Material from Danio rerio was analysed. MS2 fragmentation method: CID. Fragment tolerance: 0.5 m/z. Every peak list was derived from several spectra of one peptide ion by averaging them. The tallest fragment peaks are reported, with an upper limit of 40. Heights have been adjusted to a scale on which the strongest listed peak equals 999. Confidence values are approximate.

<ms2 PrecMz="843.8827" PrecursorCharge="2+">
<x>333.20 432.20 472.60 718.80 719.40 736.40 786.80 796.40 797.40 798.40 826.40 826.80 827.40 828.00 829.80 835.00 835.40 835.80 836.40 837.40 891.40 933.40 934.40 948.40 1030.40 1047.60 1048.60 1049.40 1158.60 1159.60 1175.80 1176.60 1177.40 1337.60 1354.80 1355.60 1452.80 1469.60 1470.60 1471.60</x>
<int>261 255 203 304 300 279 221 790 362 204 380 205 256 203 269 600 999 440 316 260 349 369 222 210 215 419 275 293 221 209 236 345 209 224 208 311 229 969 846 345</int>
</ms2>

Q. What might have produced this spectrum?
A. YSFIENHGC(cam)FVDAK
Est. probability: 99%
Next best: none close

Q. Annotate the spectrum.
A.
333.20 y3
432.20 y4
796.40 y7
933.40 y8
1047.60 y9
1176.60 y10
718.80 y12(2+)
891.40 b7
948.40 b8
1469.60 b12
1030.40 y9-NH3
1158.60 y10-H2O
736.40 b6-H2O
1337.60 b11-NH3
835.00 parent-H2O(2+)
797.40 y7+i
934.40 y8+i
1048.60 y9+i
1177.40 y10+i
1470.60 b12+i

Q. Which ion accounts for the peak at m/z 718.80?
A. For m/z 718.80, the assignment is y12(2+): the last 12 residues (FIENHGCFVDAK), charge 2+.

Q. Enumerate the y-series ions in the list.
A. y3, y4, y7, y8, y9, y10 and y12.

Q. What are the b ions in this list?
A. b7, b8 and b12.